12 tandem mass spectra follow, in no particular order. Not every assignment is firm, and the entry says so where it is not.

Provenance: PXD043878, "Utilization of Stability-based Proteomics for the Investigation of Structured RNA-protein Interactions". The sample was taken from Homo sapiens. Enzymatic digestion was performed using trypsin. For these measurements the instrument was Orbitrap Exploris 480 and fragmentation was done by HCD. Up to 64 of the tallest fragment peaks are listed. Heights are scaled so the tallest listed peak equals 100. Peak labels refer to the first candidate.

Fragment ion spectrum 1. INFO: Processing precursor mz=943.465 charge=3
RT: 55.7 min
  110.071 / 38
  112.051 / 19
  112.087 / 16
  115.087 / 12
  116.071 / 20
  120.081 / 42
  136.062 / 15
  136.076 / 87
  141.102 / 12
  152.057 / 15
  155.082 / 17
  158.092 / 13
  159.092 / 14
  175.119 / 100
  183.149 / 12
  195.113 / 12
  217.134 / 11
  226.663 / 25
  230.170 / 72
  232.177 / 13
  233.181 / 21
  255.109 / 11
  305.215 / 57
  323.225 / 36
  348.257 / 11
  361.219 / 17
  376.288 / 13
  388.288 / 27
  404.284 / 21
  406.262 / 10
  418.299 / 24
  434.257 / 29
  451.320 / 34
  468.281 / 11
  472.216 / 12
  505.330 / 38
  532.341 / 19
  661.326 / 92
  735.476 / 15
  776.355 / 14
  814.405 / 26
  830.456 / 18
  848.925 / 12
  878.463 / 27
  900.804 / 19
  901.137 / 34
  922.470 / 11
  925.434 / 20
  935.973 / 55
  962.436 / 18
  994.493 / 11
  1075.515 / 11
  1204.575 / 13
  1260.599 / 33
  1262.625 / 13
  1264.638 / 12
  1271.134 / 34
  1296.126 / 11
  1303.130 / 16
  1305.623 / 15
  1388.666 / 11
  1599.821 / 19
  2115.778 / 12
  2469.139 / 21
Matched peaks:
y1: 175.119
y6: 661.326
y7: 776.355
y8: 962.436
y9: 1075.515
b1: 434.257
y1-NH3: 158.092
y4-NH3: 472.216
y14-CH4SO: 1599.821
b5-CH4SO: 830.456
a1: 406.262
a2: 505.330
imm. R-NH3: 112.087
imm. W: 159.092
tag ion: 305.215
ID: (tmtpro)-EVM(ox)VDDRLVTM(ox)QIWDTAGQER
Confidence: 90%
Residues whose order the peaks leave open: V2-Q12, T16-E20

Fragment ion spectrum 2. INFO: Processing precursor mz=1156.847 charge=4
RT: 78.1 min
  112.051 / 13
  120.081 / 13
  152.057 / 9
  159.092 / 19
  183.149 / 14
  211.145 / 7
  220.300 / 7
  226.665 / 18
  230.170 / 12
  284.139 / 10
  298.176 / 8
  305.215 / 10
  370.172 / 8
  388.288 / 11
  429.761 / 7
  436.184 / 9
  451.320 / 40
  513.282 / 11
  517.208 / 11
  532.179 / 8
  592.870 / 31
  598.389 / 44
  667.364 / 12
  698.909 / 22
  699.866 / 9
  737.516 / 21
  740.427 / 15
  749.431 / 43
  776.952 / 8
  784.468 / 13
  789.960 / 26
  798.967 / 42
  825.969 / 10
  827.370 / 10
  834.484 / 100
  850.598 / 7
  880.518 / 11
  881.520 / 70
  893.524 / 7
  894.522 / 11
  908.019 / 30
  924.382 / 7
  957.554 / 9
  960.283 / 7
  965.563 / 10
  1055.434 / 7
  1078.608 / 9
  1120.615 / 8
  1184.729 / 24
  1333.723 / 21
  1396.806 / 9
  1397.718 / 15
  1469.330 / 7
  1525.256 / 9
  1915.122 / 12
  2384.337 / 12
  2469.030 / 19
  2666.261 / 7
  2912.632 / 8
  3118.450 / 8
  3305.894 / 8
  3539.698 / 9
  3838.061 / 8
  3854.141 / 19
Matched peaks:
y1: 451.320
y2: 598.389
y3: 784.468
y4: 881.520
y9: 1397.718
b1: 737.516
b2: 850.598
b5: 1184.729
b5(2+): 592.870
b7: 1396.806
b7(2+): 698.909
b8(2+): 749.431
b9(2+): 798.967
b10(2+): 834.484
b11(2+): 908.019
b12(2+): 957.554
y9-CH4SO: 1333.723
b8-H2O(2+): 740.427
b9-H2O(2+): 789.960
b10-NH3(2+): 825.969
internal PI-CO: 183.149
internal PI: 211.145
internal PW: 284.139
internal PIS: 298.176
internal PSAN: 370.172
internal PSANM(ox): 517.208
imm. F: 120.081
imm. W: 159.092
tag ion: 305.215
ID: (tmtpro)-K(tmtpro)IGYNPDTVAFVPISGWNGDNMLEPSANM(ox)PWFK(tmtpro)
Confidence: 90%
Residues whose order the peaks leave open: G3-N5, P6-D7, P13-E24, P25-M29

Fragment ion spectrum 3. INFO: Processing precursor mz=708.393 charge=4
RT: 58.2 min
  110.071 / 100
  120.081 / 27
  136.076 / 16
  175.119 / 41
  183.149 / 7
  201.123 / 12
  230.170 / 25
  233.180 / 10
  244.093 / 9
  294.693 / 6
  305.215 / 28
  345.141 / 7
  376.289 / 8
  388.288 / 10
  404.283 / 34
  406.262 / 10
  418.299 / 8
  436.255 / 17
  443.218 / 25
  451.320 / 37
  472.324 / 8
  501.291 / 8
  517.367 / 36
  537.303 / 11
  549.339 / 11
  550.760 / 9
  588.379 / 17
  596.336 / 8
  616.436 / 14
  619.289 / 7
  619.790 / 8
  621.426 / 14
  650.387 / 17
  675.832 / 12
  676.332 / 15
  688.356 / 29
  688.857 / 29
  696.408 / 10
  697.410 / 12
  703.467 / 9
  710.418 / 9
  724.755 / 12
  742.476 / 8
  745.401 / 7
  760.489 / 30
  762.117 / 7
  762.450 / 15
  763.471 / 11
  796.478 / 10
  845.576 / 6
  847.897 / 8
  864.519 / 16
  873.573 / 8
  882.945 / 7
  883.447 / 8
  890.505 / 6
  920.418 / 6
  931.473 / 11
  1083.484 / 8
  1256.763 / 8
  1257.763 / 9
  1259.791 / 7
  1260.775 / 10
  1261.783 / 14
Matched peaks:
y1: 175.119
y3: 443.218
b1: 404.283
b2: 517.367
b3: 616.436
b4: 703.467
b5: 760.489
b6: 873.573
b5-H2O: 742.476
a1: 376.289
a6: 845.576
imm. H: 110.071
tag ion: 305.215
ID: (tmtpro)-VLVSGLPPSGSWQDLK(tmtpro)DHMR
Confidence: 90%
Residues whose order the peaks leave open: P7-D17, H18-M19

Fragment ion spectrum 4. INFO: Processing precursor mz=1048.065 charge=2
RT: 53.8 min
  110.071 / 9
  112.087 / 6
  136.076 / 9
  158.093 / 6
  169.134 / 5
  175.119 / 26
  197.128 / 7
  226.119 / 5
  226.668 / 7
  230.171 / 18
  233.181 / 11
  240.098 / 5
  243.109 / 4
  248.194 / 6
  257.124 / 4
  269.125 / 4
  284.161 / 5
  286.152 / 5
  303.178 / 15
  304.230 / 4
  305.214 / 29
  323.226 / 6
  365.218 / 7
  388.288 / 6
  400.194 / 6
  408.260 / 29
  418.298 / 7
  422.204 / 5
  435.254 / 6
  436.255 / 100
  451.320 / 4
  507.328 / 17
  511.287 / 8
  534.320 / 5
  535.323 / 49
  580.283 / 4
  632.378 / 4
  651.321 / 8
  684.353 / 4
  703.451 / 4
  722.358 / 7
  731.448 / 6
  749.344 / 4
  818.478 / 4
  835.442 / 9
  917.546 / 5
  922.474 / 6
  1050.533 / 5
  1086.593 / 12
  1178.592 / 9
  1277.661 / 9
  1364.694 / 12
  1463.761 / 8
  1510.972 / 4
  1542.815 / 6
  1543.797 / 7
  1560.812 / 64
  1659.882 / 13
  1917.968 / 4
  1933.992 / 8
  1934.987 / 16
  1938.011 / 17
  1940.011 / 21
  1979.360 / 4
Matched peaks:
y1: 175.119
y2: 303.178
y4: 580.283
y5: 651.321
y6: 722.358
y7: 835.442
y8: 922.474
y9: 1050.533
y10: 1178.592
y11: 1277.661
y12: 1364.694
y13: 1463.761
y14: 1560.812
y15: 1659.882
b1: 436.255
b2: 535.323
b3: 632.378
b4: 731.448
b5: 818.478
b6: 917.546
y1-NH3: 158.093
y2-NH3: 286.152
y3-NH3: 400.194
y14-H2O: 1542.815
y14-NH3: 1543.797
a1: 408.260
a2: 507.328
a4: 703.451
internal VP-CO: 169.134
internal VP: 197.128
internal NQ: 243.109
internal QQ: 257.124
internal PVS: 284.161
internal PVSVQ: 511.287
imm. R-NH3: 112.087
imm. Y: 136.076
tag ion: 305.214
ID: (tmtpro)-MVPVSVQQSLAAYNQR
Confidence: 99%
Residues whose order the peaks leave open: Y13-N14

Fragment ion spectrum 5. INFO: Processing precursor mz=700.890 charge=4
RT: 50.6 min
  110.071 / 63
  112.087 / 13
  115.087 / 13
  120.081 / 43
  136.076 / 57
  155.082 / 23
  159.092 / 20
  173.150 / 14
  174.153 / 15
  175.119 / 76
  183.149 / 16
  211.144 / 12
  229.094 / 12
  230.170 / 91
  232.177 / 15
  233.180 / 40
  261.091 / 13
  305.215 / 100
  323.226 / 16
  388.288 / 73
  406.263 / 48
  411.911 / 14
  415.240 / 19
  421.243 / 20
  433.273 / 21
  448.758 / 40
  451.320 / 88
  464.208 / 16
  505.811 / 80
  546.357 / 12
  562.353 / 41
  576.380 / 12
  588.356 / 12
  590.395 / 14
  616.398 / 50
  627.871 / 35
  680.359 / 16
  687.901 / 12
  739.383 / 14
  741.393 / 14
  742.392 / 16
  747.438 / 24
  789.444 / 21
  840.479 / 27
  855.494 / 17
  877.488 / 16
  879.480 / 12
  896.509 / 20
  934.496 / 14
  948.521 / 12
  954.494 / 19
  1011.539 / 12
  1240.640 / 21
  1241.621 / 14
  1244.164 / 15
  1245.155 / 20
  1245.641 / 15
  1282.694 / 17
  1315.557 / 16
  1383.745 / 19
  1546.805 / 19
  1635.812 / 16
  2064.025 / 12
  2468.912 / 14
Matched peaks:
y1: 451.320
y4: 896.509
y4(2+): 448.758
y5: 1011.539
y8: 1282.694
y9: 1383.745
y10: 1546.805
y15: 2064.025
b4(2+): 505.811
b5(2+): 562.353
b6(2+): 627.871
y2-NH3: 590.395
y4-NH3: 879.480
imm. R-NH3: 112.087
imm. Y: 136.076
imm. W: 159.092
tag ion: 305.215
ID: (tmtpro)-K(tmtpro)GTDIMYTGTLDCWRK(tmtpro)
Confidence: 99%
Residues whose order the peaks leave open: G2-D4, G9-L11, C13-R15

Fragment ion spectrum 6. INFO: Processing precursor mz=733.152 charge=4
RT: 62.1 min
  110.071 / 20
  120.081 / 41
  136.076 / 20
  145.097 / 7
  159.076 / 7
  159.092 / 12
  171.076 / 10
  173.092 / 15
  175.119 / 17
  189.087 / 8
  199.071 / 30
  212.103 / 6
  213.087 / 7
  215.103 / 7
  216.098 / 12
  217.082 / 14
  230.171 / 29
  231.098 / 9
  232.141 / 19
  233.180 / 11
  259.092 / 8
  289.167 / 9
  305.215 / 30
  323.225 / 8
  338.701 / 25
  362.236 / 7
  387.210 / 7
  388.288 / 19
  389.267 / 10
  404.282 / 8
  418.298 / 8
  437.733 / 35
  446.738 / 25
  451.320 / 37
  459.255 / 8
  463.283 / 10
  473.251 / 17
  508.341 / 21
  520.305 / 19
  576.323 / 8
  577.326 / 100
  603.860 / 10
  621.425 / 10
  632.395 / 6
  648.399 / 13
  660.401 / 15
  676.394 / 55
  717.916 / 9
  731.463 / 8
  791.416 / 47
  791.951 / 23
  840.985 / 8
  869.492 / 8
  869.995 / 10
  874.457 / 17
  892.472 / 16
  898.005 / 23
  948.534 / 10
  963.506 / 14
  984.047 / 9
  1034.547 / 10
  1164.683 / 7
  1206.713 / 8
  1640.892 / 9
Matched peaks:
y1: 451.320
y2: 508.341
y3: 621.425
y4(2+): 389.267
y8: 1206.713
y8(2+): 603.860
y9(2+): 660.401
y10(2+): 717.916
y12(2+): 840.985
y13(2+): 869.492
y14(2+): 898.005
y15(2+): 948.534
y16(2+): 984.047
b1: 362.236
b2: 463.283
b3: 520.305
b4: 577.326
b5: 676.394
b6: 791.416
b7: 892.472
b8: 963.506
b9: 1034.547
b7-H2O: 874.457
a5: 648.399
internal TA-CO: 145.097
internal TG: 159.076
internal TA: 173.092
internal DT-CO: 189.087
internal DT-H2O: 199.071
internal VD: 215.103
internal TGG: 216.098
internal DT: 217.082
imm. F: 120.081
tag ion: 305.215
y13(2+)+i: 869.995
ID: (tmtpro)-GTGGVDTAATGGVFDISNLDRLGK(tmtpro)
Confidence: 99%
Residues whose order the peaks leave open: V13-F14, S17-D20

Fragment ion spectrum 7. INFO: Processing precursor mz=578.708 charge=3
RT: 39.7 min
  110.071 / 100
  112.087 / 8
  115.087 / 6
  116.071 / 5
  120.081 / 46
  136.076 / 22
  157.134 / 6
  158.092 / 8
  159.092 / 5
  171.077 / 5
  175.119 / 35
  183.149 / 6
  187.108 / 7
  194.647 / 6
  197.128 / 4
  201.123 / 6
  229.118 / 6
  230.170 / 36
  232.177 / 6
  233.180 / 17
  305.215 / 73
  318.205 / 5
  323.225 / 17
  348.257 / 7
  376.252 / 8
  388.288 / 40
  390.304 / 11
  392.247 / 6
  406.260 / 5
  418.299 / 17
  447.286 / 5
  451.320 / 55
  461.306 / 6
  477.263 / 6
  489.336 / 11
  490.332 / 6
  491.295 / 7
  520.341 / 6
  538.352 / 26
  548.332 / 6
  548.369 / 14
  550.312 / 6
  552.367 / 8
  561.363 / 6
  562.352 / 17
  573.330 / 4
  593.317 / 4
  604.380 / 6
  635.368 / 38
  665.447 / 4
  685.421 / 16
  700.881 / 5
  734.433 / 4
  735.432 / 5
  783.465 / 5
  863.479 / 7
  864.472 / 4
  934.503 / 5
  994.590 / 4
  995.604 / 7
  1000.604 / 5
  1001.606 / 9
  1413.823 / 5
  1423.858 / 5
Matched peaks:
y1: 175.119
y5: 573.330
y7: 783.465
y7(2+): 392.247
b1: 418.299
y1-NH3: 158.092
a1: 390.304
imm. R-NH3: 112.087
tag ion: 305.215
ID: (tmtpro)-IK(tmtpro)TPIPTSLR
Confidence: 45%

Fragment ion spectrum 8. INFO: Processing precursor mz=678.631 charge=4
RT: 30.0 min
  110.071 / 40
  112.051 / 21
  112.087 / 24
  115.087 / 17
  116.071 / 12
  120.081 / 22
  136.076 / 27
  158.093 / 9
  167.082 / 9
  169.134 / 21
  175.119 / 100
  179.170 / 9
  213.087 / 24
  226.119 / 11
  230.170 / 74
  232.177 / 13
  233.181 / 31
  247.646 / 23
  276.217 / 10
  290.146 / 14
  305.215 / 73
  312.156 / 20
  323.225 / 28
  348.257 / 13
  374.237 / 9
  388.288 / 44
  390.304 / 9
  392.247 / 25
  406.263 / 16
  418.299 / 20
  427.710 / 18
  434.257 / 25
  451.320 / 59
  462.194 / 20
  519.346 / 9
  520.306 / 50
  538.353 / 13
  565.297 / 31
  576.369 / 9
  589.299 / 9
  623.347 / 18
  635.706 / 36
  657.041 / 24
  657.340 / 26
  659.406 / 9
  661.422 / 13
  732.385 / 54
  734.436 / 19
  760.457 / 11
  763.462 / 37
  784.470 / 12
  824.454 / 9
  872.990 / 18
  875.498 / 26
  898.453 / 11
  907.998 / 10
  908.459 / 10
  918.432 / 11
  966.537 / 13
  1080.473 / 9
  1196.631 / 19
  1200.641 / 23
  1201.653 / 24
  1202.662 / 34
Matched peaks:
y1: 451.320
y2: 538.353
y4: 763.462
y9(2+): 784.470
b1: 392.247
b2: 520.306
b4: 732.385
tag ion: 305.215
ID: (tmtpro)-SQPDPVDTPTSSK(tmtpro)PQSK(tmtpro)
Confidence: 90%
Residues whose order the peaks leave open: P3-D4, P5-T8, P9-K13, P14-Q15

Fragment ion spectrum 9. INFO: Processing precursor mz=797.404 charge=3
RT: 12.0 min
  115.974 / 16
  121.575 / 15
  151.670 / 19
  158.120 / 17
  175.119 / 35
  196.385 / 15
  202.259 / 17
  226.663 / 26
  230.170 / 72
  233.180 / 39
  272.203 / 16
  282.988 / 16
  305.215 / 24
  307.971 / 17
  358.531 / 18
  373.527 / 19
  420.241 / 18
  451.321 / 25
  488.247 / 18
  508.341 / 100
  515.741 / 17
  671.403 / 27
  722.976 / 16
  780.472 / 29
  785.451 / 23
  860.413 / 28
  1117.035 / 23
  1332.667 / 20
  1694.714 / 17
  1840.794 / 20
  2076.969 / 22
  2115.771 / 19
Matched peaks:
y1: 451.321
y2: 508.341
y3: 671.403
y4: 785.451
b18(2+): 860.413
tag ion: 305.215
ID: (tmtpro)-GNRGSGGGGGGGGQGSTNYGK(tmtpro)
Confidence: 60%

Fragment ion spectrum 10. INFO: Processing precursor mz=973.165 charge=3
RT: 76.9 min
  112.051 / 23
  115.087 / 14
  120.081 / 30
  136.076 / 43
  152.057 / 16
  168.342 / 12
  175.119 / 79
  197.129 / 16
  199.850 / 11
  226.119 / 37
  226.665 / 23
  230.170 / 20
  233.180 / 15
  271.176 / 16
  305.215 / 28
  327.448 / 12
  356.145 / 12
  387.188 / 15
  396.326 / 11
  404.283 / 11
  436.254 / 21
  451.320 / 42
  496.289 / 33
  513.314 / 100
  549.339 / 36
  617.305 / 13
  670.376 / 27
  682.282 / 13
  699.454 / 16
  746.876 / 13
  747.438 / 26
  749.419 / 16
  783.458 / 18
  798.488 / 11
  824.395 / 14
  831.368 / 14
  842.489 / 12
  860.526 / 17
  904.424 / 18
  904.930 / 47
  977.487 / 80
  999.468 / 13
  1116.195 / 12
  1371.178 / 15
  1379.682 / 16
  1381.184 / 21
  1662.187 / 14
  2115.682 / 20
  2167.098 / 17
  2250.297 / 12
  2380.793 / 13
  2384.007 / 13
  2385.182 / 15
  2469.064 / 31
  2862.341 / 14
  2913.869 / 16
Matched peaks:
y1: 175.119
y4: 513.314
y8: 977.487
y12(2+): 746.876
y15(2+): 904.424
b3: 670.376
b4: 783.458
y2-NH3: 271.176
y4-NH3: 496.289
imm. F: 120.081
imm. Y: 136.076
tag ion: 305.215
ID: (tmtpro)-TTYLVLDEADRMLDMGFEPQIR
Confidence: 90%
Residues whose order the peaks leave open: T1-Y3, V5-D7, E8-D10, R11-D14, M15-E18, P19-I21

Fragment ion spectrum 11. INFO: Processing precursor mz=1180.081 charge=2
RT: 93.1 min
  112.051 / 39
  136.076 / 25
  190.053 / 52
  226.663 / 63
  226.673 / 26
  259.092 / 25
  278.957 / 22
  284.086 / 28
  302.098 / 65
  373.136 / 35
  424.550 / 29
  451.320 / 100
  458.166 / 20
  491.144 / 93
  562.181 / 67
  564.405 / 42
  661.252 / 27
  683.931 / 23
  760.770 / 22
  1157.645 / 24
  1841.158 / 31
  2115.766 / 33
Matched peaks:
y1: 451.320
y2: 564.405
y7: 1157.645
b1: 190.053
b4: 491.144
b5: 562.181
b6: 661.252
internal EE: 259.092
internal EGD-H2O: 284.086
internal EGD: 302.098
internal EGDA: 373.136
ID: (ac)-M(ox)EGDAVEAIVEESETFIK(tmtpro)
Confidence: 90%
Residues whose order the peaks leave open: E2-D4, E7-E11, E12-F16

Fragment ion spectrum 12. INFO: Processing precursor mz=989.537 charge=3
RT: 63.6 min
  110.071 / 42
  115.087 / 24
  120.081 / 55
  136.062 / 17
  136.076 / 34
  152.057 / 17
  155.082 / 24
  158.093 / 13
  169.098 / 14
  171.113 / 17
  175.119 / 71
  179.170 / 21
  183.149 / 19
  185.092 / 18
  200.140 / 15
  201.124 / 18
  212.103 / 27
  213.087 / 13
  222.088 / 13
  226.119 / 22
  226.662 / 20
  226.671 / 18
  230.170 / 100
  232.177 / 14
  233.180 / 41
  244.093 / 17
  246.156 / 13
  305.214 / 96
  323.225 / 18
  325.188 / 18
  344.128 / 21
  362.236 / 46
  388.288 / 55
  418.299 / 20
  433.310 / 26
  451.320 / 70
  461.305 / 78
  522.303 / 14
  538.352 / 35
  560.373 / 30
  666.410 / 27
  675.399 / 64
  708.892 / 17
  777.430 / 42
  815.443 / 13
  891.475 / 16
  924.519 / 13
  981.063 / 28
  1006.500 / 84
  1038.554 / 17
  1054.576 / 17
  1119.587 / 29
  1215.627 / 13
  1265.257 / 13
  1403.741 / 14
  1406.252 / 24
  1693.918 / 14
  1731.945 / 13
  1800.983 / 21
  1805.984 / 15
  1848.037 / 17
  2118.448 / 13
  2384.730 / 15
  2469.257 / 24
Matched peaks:
y1: 451.320
y2: 538.352
y3: 666.410
y13: 1848.037
y13(2+): 924.519
y14(2+): 981.063
b1: 362.236
b2: 461.305
b3: 560.373
b4: 675.399
b6: 891.475
b7: 1006.500
b8: 1119.587
a2: 433.310
internal PLN: 325.188
tag ion: 305.214
ID: (tmtpro)-GVVDSEDLPLNISREMLQQSK(tmtpro)
Confidence: 99%
Residues whose order the peaks leave open: S5-E6, P9-Q18